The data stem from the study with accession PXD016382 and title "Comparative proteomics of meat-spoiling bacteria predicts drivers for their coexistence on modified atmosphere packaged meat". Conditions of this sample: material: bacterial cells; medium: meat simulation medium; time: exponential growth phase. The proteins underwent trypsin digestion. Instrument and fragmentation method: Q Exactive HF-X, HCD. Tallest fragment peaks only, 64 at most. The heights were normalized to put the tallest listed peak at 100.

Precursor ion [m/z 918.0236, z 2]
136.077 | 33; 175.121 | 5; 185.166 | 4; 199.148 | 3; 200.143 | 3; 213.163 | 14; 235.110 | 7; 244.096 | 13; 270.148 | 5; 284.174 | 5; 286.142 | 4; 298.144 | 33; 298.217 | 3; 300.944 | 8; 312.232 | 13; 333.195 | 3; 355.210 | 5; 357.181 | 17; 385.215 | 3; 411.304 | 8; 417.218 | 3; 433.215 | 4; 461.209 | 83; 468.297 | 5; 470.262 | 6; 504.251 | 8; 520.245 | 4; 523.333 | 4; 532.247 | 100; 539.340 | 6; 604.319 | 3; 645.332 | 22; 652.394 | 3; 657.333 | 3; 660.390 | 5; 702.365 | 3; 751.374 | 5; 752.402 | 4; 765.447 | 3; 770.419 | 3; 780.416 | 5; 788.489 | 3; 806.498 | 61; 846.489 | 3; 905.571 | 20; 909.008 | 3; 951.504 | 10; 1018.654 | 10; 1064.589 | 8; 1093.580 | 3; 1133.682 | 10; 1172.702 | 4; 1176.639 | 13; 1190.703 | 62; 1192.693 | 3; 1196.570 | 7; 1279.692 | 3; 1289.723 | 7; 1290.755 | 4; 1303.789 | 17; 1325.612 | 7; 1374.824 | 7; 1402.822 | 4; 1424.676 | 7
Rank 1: SN[-17.0265]IYAIGDIVPGLALAHK
Probability: 70%
Alternatives: another sequence or form (prob. 30%)
Neutral mass: 1834.033 Da
Assigned peaks:
284.174  y2
355.210  y3
468.297  y4
539.340  y5
806.498  y8
905.571  y9
1018.654  y10
1133.682  y11
1190.703  y12
1303.789  y13
652.394  y13^2
1374.824  y14
298.144  b3
461.209  b4
532.247  b5
645.332  b6
1172.702  y12-H2O
270.148  a3
433.215  a4
504.251  a5
909.008  parent-H2O^2
185.166  int(IV-CO)
213.163  int(IV)
235.110  int(YA)
286.142  int(IGD)
298.217  int(LAL)
357.181  int(AIGD)
385.215  int(GDIV)
523.333  int(PGLALA)
136.077  imm Y